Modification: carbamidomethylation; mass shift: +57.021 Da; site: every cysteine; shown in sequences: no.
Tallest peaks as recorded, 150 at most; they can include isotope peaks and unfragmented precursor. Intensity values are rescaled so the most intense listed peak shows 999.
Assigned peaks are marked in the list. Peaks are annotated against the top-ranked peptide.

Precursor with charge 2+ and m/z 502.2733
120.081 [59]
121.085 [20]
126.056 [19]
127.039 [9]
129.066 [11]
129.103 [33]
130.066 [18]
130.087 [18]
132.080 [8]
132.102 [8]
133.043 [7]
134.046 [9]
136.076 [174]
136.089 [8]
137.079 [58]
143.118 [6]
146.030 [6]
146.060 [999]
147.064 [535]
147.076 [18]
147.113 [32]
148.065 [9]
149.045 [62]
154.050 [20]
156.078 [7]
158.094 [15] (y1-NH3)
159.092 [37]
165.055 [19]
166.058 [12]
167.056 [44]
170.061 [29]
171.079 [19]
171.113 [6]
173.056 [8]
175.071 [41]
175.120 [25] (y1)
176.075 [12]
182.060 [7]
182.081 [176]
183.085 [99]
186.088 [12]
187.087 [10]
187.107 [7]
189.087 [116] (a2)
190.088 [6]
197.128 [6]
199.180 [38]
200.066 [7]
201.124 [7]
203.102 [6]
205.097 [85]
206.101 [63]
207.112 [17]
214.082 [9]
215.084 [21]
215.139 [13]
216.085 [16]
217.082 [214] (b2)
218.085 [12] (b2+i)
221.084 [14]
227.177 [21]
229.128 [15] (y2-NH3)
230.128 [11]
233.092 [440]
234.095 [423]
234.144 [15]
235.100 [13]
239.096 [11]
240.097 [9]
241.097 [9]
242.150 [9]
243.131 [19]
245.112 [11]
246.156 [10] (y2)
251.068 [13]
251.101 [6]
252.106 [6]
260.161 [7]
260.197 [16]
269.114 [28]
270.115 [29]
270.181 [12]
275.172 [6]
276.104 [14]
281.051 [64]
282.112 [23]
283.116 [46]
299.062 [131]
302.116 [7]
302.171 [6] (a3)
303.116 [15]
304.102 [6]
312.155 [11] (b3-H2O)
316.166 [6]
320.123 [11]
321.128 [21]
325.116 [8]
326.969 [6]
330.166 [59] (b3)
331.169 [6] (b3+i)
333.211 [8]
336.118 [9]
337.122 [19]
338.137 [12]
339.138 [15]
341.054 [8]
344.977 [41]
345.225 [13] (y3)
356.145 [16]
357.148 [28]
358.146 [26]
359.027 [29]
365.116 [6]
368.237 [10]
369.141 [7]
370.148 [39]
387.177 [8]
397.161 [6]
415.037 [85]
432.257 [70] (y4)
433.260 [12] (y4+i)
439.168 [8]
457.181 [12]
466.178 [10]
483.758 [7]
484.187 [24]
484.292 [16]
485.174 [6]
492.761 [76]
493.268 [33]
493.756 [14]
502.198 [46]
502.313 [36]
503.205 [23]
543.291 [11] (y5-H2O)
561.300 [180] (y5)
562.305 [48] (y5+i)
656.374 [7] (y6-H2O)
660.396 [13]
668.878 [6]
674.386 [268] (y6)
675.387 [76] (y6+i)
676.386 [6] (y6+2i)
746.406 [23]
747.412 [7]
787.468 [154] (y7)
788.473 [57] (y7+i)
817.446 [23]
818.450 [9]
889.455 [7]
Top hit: SEILESVAR (confidence 99%)
Molecular formula: C42H74N12O16; Calculated mass: 1002.5346 Da; Precursor mass error: -2.5 ppm; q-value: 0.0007; Protein's organism: Aspergillus oryzae; Order not shown by the fragments: S1-E2

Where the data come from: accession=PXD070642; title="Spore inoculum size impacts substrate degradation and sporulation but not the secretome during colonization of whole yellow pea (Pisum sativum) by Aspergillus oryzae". Species in the dataset: Lathyrus oleraceus and Aspergillus oryzae RIB40. Aqueous extracts of colonized peas; SDC lysis, TCEP/CAA reduction-alkylation, Lys-C/trypsin digestion, C18 cleanup; nanoLC C18 85 min gradient, Orbitrap Exploris 480 DDA HCD, technical triplicates. The sample: material: aqueous extract of colonized pea; time: 7 days; medium: whole yellow pea (solid-state fermentation). enzyme=trypsin. Data were collected on Orbitrap Exploris 480.